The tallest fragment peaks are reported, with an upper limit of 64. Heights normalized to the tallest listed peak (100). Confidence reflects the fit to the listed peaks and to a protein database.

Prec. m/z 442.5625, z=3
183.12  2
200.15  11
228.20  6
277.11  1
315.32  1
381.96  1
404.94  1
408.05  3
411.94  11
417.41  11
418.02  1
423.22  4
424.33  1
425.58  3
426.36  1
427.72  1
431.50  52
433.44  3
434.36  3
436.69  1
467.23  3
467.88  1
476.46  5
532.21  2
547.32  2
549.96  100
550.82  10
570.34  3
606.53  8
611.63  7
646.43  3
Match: NLFEFKDDVAK (confident)
Modifications: none
Theoretical neutral mass: 1324.6663 Da
Intensity explained: 56%
Measured neutral mass: 1324.666 Da
Labelled peaks: a2 or y2-18 = 200.15 | b2 = 228.20 | y7^2 = 411.94 | y8-18^2 = 467.23 | y8^2 = 476.46 | y5 = 547.32 | y9^2 = 549.96 | y10^2 = 606.53

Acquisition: The study covers Bathymodiolus thermophilus and Bathymodiolus azoricus. Sample details: material: gill tissue. Protein cleavage by trypsin. Fragments were measured at unit resolution, so match them within 0.5 m/z.